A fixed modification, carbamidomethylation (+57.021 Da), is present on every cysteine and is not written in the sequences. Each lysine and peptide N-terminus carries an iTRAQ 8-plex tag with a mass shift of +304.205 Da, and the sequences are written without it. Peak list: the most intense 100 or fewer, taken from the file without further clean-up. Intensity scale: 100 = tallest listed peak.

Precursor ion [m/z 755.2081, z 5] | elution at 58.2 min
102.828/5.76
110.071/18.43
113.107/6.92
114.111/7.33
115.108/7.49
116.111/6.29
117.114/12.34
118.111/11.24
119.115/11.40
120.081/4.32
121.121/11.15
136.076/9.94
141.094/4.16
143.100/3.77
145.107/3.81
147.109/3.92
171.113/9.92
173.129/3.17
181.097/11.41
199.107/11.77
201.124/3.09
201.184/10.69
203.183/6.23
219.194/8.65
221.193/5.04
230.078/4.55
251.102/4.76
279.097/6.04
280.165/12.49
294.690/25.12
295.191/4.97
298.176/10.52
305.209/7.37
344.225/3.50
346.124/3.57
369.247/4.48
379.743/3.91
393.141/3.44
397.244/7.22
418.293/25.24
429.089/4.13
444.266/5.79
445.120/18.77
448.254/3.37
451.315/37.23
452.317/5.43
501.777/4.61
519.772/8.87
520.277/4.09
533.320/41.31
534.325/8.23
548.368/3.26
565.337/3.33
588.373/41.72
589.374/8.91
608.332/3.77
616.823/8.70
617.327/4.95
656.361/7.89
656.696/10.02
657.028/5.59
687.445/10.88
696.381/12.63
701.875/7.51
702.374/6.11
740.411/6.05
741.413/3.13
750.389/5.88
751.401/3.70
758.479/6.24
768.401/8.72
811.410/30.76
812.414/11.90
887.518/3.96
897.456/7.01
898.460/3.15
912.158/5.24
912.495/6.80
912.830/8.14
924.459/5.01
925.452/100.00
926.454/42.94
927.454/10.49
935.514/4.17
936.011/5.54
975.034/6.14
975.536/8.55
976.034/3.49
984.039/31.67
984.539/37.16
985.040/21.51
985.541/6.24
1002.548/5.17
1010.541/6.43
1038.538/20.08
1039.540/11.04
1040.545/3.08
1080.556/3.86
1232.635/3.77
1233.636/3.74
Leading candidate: LDYDNIPTVVFSHPPIGTVGLTEDEAVHK
Chance of being right: 99%
Alternative assignments: none found
Chemical formula: C157[13C]14H267N41[15N]2O52; Monoisotopic mass: 3770.9981 Da; Observed mass: 3771.004 Da
Interpreted peaks: 925.452 b5, 926.454 b5 iso1, 588.373 y2, 533.320 b2, 451.315 y1, 984.539 y16(2+) iso1, 984.039 y16(2+), 811.410 b4, 418.293 b1, 294.690 y2(2+), 985.040 y16(2+) iso2, 1038.538 b6, 110.071 immonium H, 696.381 b3, 280.165 internal PTV-18, 117.114 reporter ion, 812.414 b4 iso1, 199.107 internal PT, 181.097 internal PT-18, 119.115 reporter ion, 118.111 reporter ion, 121.121 reporter ion, 1039.540 b6 iso1, 687.445 y3, 298.176 internal PTV, 927.454 b5 iso2, 656.696 y16(3+) iso1, 136.076 immonium Y, 171.113 internal IG, 589.374 y2 iso1, 616.823 y8(2+), 975.536 y16-17(2+), 534.325 b2 iso1, 912.830 y23(3+) iso2, 656.361 y16(3+), 701.875 y10(2+), 115.108 reporter ion, 305.209 tag ion, 114.111 reporter ion, 397.244 internal PTVV, 897.456 a5, 113.107 reporter ion, 912.495 y23(3+) iso1, 1010.541 a6, 116.111 reporter ion, 985.541 y16(2+) iso3, 758.479 y4, 975.034 y16-18(2+), 702.374 y10(2+) iso1, 279.097 internal DY, 444.266 y5(2+), 657.028 y16(3+) iso2, 936.011 y15(2+) iso1, 452.317 y1 iso1, 912.158 y23(3+), 1002.548 y6, 295.191 y2(2+) iso1, 617.327 y8(2+) iso1, 251.102 internal DY-28, 501.777 y6(2+), 230.078 internal DN, 935.514 y15(2+), 887.518 y5, 379.743 y4(2+), 1080.556 y27(3+), 1232.635 y8, 1233.636 y8 iso1, 751.401 y11(2+), 346.124 internal TED, 344.225 y3(2+), 976.034 y16-17(2+) iso1, 393.141 internal YDN, 565.337 internal PPIGTV, 173.129 internal TV-28, 898.460 a5 iso1, 201.124 internal TV, 1040.545 b6 iso2

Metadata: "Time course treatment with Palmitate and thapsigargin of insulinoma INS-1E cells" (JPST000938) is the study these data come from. Sample from Rattus rattus. Sample conditions: material: INS-1E insulinoma cells; strain: INS-1E. Proteins were cut into peptides with trypsin. The instrument in this experiment was LTQ Orbitrap Velos; ions were fragmented by HCD.